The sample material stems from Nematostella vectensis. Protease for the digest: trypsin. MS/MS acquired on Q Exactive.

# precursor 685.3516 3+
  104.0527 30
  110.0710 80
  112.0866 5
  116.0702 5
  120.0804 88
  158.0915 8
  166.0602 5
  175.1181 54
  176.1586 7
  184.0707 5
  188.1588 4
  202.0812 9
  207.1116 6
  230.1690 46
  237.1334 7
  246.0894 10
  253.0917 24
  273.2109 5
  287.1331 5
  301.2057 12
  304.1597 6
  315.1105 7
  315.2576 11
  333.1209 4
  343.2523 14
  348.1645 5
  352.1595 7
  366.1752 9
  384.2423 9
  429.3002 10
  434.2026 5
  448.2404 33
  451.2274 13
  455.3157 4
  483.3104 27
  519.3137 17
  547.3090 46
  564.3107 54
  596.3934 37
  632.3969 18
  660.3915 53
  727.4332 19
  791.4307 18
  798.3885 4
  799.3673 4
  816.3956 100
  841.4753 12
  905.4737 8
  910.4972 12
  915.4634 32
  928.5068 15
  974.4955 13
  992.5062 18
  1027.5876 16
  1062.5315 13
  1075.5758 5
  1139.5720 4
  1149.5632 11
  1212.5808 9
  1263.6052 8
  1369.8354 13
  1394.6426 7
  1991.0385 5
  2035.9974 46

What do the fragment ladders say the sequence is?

Precursor record: m/z 685.3516 | charge 3+ | neutral mass 2053.033 Da.

y ladder, starting at 19.018 for water plus a proton, read from the C-terminus:
y1 175.1181: +156.1003 = R
y2 304.1597: +129.0416 = E
y3 451.2274: +147.0677 = F
y4 564.3107: +113.0833 = L/I
y6 816.3956: +252.0849 = a mass that would fit D + H
y7 915.4634: +99.0678 = V
y8 1062.5315: +147.0681 = F
y9 1149.5632: +87.0317 = S
y10 1263.6052: +114.0420 = N
y11 1394.6426: +131.0374 = M
Remainder from the last y ion to MH+: 659.40 = an unread stretch

b ladder, starting at 1.007 for a proton, read from the N-terminus:
b1 301.2057: +300.1984 = A with the terminal +229.16
b2 448.2404: +147.0347 = M(+15.99)
b3 547.3090: +99.0686 = V
b4 660.3915: +113.0825 = L/I
b5 791.4307: +131.0392 = M
b6 905.4737: +114.0430 = N
b7 992.5062: +87.0325 = S
b8 1139.5720: +147.0658 = F

So far the sequence reads (+229.16)-AM(+15.99)VLMNSFV[252.0849 Da]LFER, with masses in place of the unread parts. Mass does not tell L from I, so L stands for either.

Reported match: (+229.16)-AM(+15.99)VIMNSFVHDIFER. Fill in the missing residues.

HD accounts for the 252.0849 gap (calc. 252.086).
Total: 2053.033 Da calculated, 2053.033 Da from the precursor.

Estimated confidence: very high
Fragment matches:
  175.1181 y1
  304.1597 y2
  451.2274 y3
  564.3107 y4
  816.3956 y6
  915.4634 y7
  1062.5315 y8
  1149.5632 y9
  1263.6052 y10
  1394.6426 y11
  301.2057 b1
  448.2404 b2
  547.3090 b3
  660.3915 b4
  791.4307 b5
  905.4737 b6
  992.5062 b7
  1139.5720 b8
  158.0915 y1-NH3
  287.1331 y2-NH3
  434.2026 y3-NH3
  798.3885 y6-H2O
  799.3673 y6-NH3
  384.2423 b2-CH4SO
  483.3104 b3-CH4SO
  596.3934 b4-CH4SO
  727.4332 b5-CH4SO
  841.4753 b6-CH4SO
  928.5068 b7-CH4SO
  974.4955 b7-H2O
  1075.5758 b8-CH4SO
  273.2109 a1
  519.3137 a3
  632.3969 a4
  184.0707 internal NS-H2O
  202.0812 internal NS
  237.1334 internal VH
  246.0894 internal MN
  253.0917 internal HD
  315.1105 internal MNS-H2O
  333.1209 internal MNS
  352.1595 internal VHD
  366.1752 internal HDI
  104.0527 Imm-M
  110.0710 Imm-H
  112.0866 Imm-R-NH3
  120.0804 Imm-F
  230.1690 cleaved tag